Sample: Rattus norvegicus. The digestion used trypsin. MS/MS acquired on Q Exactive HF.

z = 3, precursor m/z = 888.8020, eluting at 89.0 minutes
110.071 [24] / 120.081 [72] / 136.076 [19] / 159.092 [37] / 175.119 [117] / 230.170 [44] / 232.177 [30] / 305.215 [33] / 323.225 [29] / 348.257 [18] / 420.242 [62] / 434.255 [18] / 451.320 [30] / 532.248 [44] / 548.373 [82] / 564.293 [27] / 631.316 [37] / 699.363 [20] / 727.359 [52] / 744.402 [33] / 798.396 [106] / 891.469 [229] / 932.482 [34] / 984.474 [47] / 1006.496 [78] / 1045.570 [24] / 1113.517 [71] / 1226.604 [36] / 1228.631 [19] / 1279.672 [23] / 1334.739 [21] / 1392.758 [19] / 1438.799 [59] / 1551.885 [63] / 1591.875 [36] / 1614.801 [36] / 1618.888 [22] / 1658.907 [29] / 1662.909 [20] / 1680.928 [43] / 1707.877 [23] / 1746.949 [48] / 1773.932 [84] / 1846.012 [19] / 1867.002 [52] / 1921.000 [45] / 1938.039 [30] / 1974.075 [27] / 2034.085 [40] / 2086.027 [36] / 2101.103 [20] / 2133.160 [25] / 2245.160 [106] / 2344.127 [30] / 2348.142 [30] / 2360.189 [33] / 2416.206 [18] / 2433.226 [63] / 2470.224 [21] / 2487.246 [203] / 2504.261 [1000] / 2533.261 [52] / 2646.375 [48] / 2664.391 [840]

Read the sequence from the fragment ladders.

Precursor m/z = 888.8020, charge = 3+, neutral mass = 2663.384 Da.

y series, read from the C-terminus, beginning at water plus a proton (19.018):
y1 175.119: +156.101 = R
y? 532.248: +357.129 = a stretch that the mass alone does not identify
y? 631.316: +99.068 = V
y? 744.402: +113.086 = L/I
y? 891.469: +147.067 = F
y? 1006.496: +115.027 = D
y? 1438.799: +432.303 = K(+304.21)
y? 1551.885: +113.086 = L/I
y? 1680.928: +129.043 = E
y? 1867.002: +186.074 = W
y? 1938.039: +71.037 = A
y? 2101.103: +163.064 = Y
y? 2245.160: +144.057 = possibly G + S (order not shown)
From the final y ion to the whole peptide (MH+): 419.23 = D with the terminal +304.21

From the N-terminus, the b series, with one proton (1.007) as its origin:
b1 420.242: +419.235 = D with the terminal +304.21
b3 564.293: +144.051 = possibly G + S (order not shown)
b4 727.359: +163.066 = Y
b5 798.396: +71.037 = A
b6 984.474: +186.078 = W
b7 1113.517: +129.043 = E
b8 1226.604: +113.087 = L/I
b9 1658.907: +432.303 = K(+304.21)
b10 1773.932: +115.025 = D
b11 1921.000: +147.068 = F
b12 2034.085: +113.085 = L/I
b13 2133.160: +99.075 = V

What the steps support is (+304.21)-D{144.051}YAWELK(+304.21)DFLV{357.129}R; they leave the rest open. L = Leu or Ile.

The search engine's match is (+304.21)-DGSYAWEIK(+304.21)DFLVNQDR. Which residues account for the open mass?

The gap of 144.051 is GS, calculated 144.053.
The gap of 357.129 is NQD, calculated 357.128.
The whole peptide comes to 2663.384 Da, against 2663.384 measured.

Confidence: 0.99
Ion assignments:
- 175.119: y1
- 532.248: y4
- 631.316: y5
- 744.402: y6
- 891.469: y7
- 1006.496: y8
- 1438.799: y9
- 1551.885: y10
- 1680.928: y11
- 1867.002: y12
- 1938.039: y13
- 2101.103: y14
- 2245.160: y16
- 420.242: b1
- 564.293: b3
- 727.359: b4
- 798.396: b5
- 984.474: b6
- 1113.517: b7
- 1226.604: b8
- 1658.907: b9
- 1773.932: b10
- 1921.000: b11
- 2034.085: b12
- 2133.160: b13
- 1662.909: y11-18
- 699.363: a4
- 2664.391: precursor
- 120.081: imm(F)
- 136.076: imm(Y)
- 159.092: imm(W)
- 305.215: cleaved tag